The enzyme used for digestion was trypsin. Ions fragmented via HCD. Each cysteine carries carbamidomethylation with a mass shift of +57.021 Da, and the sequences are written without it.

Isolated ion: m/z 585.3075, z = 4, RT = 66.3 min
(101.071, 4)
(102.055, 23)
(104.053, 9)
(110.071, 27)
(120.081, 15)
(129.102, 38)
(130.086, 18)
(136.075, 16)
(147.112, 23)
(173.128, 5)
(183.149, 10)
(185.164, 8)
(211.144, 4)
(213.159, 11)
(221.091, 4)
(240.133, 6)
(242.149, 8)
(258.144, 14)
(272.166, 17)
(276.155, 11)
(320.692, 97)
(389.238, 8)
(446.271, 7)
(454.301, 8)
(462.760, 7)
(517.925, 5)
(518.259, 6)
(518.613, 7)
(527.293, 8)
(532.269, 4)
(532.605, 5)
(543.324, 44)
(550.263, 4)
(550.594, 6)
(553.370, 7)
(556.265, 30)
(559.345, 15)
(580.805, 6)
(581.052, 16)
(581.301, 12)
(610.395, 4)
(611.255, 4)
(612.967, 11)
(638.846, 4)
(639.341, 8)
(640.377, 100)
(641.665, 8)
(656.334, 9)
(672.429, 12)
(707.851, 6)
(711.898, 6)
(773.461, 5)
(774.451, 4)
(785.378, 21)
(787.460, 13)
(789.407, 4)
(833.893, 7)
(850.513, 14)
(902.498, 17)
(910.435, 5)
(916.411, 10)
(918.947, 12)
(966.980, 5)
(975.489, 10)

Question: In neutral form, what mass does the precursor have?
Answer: 2337.201 Da, found by subtracting 1.00728 from the m/z and multiplying the difference by 4.

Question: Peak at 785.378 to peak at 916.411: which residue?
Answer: Taking the difference yields 131.033, in agreement with methionine (M), residue mass 131.040.

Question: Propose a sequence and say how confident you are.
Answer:
- QRLEEEMKQLEHDIGIIEK	confident, 99%

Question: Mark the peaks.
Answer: 101.071 [a1] | 102.055 [E immonium] | 104.053 [M immonium] | 110.071 [H immonium] | 129.102 [y1-H2O] | 130.086 [y1-NH3] | 147.112 [y1] | 258.144 [y2-H2O] | 276.155 [y2] | 389.238 [y3] | 462.760 [y8(2+)] | 517.925 [b12(3+)] | 518.259 [b12(3+)+i] | 518.613 [y13(3+)] | 527.293 [b4] | 556.265 [b13(3+)] | 559.345 [y5] | 580.805 [precursor-H2O(4+)] | 581.052 [precursor-NH3(4+)] | 581.301 [precursor-NH3(4+)+i] | 612.967 [b15(3+)] | 638.846 [y11-H2O(2+)] | 639.341 [y11-NH3(2+)] | 656.334 [b5] | 672.429 [y6] | 707.851 [b11(2+)] | 711.898 [y12(2+)] | 785.378 [b6] | 787.460 [y7] | 833.893 [b13(2+)] | 910.435 [b15-NH3(2+)] | 916.411 [b7] | 918.947 [b15(2+)] | 966.980 [b16-NH3(2+)] | 975.489 [b16(2+)]

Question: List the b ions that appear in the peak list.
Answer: b4, b5, b6, b7, b11, b12, b13, b15 and b16.